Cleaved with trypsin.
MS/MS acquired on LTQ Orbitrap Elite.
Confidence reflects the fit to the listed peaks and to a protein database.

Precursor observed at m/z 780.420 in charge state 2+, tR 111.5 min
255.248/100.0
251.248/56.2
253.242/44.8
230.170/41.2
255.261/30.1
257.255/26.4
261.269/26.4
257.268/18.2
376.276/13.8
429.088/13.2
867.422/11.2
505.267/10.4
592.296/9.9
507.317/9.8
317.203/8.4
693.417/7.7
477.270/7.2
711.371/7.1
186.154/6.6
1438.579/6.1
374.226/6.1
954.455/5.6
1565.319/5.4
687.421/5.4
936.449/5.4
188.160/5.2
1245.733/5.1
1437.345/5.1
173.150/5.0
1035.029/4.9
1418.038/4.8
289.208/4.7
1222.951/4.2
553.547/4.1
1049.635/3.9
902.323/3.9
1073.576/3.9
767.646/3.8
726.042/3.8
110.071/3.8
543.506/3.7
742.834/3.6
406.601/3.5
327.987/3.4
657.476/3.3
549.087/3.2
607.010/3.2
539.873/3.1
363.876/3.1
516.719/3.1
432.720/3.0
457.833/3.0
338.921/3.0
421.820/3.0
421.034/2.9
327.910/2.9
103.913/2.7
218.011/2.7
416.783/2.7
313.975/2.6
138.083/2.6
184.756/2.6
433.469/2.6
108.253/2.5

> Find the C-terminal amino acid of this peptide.
It is lysine (K).

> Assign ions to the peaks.
y(1) 376.28 | y(2) 507.32 | y(4) 693.42 | b(1) 317.20 | b(2) 374.23 | b(3) 505.27 | b(4) 592.30 | b(6) 867.42 | b(7) 954.46 | b(7)-H2O 936.45 | a(1) 289.21 | a(3) 477.27 | whole tag 230.17

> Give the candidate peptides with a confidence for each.
(tmt)-SGMSFQSVMK(tmt) (99%)

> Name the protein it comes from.
Heterochromatin protein 1-binding protein 3 (A0A3Q2GM78), residues 159 to 168 (other genes whose proteins hold it: 1).

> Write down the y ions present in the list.
y1, y2 and y4.

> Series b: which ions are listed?
b1, b2, b3, b4, b6 and b7.